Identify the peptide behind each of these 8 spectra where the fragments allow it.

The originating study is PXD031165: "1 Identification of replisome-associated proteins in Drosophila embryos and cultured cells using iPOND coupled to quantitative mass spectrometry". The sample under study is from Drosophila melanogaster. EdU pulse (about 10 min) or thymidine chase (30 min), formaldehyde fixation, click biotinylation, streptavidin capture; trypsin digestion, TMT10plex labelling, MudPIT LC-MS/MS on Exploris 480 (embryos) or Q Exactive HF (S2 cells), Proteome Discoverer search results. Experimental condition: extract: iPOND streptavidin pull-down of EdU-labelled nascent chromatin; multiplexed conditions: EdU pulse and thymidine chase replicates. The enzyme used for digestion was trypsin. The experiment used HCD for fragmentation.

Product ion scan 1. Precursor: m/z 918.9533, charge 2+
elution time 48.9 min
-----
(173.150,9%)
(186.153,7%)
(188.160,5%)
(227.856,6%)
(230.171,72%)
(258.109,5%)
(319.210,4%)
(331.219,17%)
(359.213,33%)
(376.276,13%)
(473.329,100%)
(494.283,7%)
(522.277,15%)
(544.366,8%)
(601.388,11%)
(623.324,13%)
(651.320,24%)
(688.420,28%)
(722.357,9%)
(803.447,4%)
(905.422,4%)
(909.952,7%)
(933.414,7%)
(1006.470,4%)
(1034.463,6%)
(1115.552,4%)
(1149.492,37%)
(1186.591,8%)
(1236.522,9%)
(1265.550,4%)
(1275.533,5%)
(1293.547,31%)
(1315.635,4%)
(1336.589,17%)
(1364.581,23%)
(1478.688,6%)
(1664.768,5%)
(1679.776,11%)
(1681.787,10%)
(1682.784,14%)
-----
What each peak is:
230.17 tag ion
331.22 a1
359.21 b1
376.28 y1
473.33 y2
494.28 a2
522.28 b2
544.37 y3
601.39 y4
623.32 a3
651.32 b3
688.42 y5
722.36 b4
803.45 y6
905.42 a7
909.95 precursor-H2O++
933.41 b7
1006.47 a8
1034.46 b8
1115.55 y10
1149.49 b9
1186.59 y11
1236.52 b10
1265.55 a11
1275.53 b11-H2O
1293.55 b11
1315.64 y12
1336.59 a12
1364.58 b12
1478.69 y13
Peptide matches:
1. [TMT6plex]-EYEAN[Ammonia-loss]GGTDSGAPK[TMT6plex] (70%)

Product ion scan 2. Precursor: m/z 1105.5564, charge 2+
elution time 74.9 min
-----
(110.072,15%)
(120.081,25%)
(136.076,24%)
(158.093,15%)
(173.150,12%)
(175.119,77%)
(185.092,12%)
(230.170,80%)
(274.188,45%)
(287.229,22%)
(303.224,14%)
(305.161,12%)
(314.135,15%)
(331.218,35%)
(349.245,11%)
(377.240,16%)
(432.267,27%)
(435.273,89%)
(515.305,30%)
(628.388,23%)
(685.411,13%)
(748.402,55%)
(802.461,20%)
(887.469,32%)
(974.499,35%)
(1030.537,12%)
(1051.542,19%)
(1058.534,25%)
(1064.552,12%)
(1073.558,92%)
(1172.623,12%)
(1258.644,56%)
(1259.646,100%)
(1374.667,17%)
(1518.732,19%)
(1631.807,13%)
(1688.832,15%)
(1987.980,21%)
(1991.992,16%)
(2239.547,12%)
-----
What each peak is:
120.08 imm F
158.09 y1-NH3
175.12 y1
230.17 tag ion
303.22 a1
305.16 y2-NH3
314.14 internal PTD
331.22 b1
432.27 b2
435.27 y3
515.31 b3-CH4SO
628.39 b4-CH4SO
685.41 b5-CH4SO
748.40 y6
887.47 b7-CH4SO
974.50 y8
1058.53 b9-CH4SO
1258.64 y11
1259.65 y11 M+1
Peptide matches:
1. [TMT6plex]-TTM[Oxidation]LGSN[Deamidated]GNIPEPTDLFR as its M+1 isotope (70%)

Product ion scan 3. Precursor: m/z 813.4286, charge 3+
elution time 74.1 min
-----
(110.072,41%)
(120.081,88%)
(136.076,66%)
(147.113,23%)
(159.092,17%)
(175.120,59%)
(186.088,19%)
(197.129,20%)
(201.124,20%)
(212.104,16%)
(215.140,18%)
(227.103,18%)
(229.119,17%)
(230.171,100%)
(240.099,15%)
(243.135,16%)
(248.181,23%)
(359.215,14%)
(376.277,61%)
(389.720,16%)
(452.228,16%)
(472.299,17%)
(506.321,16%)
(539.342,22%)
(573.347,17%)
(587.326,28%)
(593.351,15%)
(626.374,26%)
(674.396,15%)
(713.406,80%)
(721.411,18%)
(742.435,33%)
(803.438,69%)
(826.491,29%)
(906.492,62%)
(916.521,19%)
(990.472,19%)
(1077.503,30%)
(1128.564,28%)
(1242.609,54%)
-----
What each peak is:
136.08 imm Y
197.13 internal LT-H2O
201.12 internal IS
215.14 internal LT
229.12 internal ID
230.17 tag ion
243.14 internal EI
359.22 b1
376.28 y1
472.30 b2
539.34 y2
573.35 b3
626.37 y3
674.40 b4
713.41 y4
803.44 b5
826.49 y5
916.52 b6
1128.56 b8
1242.61 b9
Peptide matches:
1. [TMT6plex]-ELTTEIDN[Ammonia-loss]NIEQISSYK[TMT6plex] (65%)
2. [TMT6plex]-ELTTEIDNN[Ammonia-loss]IEQISSYK[TMT6plex] (10%)
Positional isomers that this scan does not fully resolve.

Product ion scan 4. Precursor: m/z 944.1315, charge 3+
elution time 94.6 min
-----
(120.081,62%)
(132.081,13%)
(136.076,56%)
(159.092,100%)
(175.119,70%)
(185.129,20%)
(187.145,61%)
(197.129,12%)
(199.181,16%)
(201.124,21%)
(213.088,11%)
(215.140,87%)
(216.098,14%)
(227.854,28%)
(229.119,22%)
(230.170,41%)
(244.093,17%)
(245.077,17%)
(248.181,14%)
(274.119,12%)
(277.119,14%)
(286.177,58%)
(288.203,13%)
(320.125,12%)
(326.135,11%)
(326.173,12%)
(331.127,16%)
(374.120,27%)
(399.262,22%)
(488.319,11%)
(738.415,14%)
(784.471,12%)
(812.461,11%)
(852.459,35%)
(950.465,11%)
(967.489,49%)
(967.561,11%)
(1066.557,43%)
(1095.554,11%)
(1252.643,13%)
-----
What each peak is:
136.08 imm Y
159.09 imm W
175.12 y1
185.13 internal LA
187.15 a2
197.13 b2-H2O
201.12 internal LS
215.14 b2
216.10 internal QS
229.12 internal LD
244.09 internal DQ
245.08 internal DE
274.12 internal SW
286.18 b3
288.20 y2
331.13 internal SDQ
374.12 internal DEE
399.26 b4
488.32 y4
738.42 y6
852.46 y7
950.47 y8-NH3
967.49 y8
1066.56 y9
1252.64 y10
Peptide matches:
1. TLALLDEEYLSDQSWVDNSYSLIR (90%)
Molecular formula: C126H192N30O44
Theoretical neutral mass: 2829.3709 Da
Precursor error: +0.6 ppm
Explained intensity: 75%

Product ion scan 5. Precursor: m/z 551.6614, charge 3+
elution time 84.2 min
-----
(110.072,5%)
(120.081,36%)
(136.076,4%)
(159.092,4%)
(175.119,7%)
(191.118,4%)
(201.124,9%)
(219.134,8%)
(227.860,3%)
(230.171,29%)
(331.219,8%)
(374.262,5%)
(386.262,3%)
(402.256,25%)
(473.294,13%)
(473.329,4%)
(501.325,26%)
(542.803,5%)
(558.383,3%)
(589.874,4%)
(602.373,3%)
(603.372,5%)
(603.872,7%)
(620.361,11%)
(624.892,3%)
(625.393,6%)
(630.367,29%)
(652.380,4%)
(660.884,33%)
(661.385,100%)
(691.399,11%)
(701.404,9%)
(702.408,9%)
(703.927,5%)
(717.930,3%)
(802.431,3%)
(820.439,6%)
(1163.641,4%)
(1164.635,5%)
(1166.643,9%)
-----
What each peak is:
120.08 imm F
201.12 y2-H2O
219.13 y2
230.17 tag ion
331.22 b1
374.26 a2
402.26 b2
473.29 internal K[TMT6plex]D
473.33 a3
501.33 b3
602.37 a4
603.37 b7++
603.87 b7++ M+1
620.36 internal FK[TMT6plex]D
630.37 b4
660.88 b8++
661.39 y10++
691.40 internal AFK[TMT6plex]D
701.40 b5
702.41 b5 M+1
Peptide matches:
1. [TMT6plex]-TAVEAFK[TMT6plex]DILS as its M+1 isotope (99%)
Molecular formula: C70[13C]8H128N14[15N]2O22
Theoretical neutral mass: 1650.9598 Da
Explained intensity: 82%

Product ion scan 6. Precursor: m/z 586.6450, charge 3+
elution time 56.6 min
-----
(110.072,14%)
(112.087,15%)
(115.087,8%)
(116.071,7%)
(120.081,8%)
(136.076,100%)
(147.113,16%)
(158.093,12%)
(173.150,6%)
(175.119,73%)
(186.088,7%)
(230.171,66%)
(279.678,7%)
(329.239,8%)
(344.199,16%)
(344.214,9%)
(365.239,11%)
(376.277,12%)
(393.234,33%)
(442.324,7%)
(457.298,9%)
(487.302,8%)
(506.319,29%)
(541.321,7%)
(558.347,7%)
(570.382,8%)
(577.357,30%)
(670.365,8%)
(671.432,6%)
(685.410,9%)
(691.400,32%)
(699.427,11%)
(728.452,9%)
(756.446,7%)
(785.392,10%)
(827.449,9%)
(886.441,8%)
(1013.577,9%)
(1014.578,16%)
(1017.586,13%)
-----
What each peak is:
112.09 imm R-NH3
136.08 imm Y
158.09 y1-NH3
175.12 y1
186.09 internal AN
230.17 tag ion
279.68 y4++
344.20 y5++
365.24 a1
393.23 b1
506.32 b2
541.32 y4-NH3
558.35 y4
577.36 b3
670.37 y5-NH3
691.40 b4
785.39 y6-NH3
886.44 y7-NH3
Peptide matches:
1. [TMT6plex]-YIANYTDENIRR as its M+1 isotope (99%)
Molecular formula: C74[13C]4H122N21[15N]O24
Theoretical neutral mass: 1755.9107 Da
Explained intensity: 69%

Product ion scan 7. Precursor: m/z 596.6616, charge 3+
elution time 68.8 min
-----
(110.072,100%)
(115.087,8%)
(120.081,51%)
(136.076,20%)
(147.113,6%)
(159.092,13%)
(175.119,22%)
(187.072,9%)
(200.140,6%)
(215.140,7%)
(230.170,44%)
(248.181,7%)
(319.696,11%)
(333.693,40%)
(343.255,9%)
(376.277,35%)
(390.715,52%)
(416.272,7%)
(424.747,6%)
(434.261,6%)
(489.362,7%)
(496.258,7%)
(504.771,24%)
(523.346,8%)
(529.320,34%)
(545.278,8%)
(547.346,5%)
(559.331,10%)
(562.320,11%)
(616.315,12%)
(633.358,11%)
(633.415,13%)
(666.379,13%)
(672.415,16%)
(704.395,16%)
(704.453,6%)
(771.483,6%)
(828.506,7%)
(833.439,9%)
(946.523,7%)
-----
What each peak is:
110.07 imm H
120.08 imm F
175.12 y1
230.17 tag ion
434.26 b2
562.32 b3
633.36 b4
704.40 b5
833.44 y7
946.52 y8
Peptide matches:
1. [TMT6plex]-FGQAAHLSDELLTR as its M+1 isotope (85%)
Molecular formula: C76[13C]4H128N21[15N]O24
Theoretical neutral mass: 1785.9576 Da
Explained intensity: 40%

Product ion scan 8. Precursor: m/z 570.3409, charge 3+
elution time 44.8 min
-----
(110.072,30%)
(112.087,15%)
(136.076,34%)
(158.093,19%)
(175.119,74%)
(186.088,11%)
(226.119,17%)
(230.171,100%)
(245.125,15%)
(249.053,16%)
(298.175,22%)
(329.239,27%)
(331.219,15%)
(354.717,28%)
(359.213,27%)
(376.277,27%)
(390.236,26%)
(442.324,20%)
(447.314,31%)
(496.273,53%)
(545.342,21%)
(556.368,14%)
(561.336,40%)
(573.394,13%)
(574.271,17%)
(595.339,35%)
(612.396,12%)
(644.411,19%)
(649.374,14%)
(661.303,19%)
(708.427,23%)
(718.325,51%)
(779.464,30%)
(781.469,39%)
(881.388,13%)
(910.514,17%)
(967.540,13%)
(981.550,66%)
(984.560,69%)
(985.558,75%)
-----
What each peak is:
110.07 imm H
230.17 tag ion
298.18 b3++
331.22 a1
354.72 b4++
359.21 b1
376.28 y1
496.27 b2
595.34 b3
708.43 b4
Peptide matches:
1. [TMT6plex]-EHVLLIM[Oxidation]NHK[TMT6plex] as its M+1 isotope (90%)
Molecular formula: C71[13C]8H132N18[15N]2O19S
Theoretical neutral mass: 1706.9907 Da
Explained intensity: 30%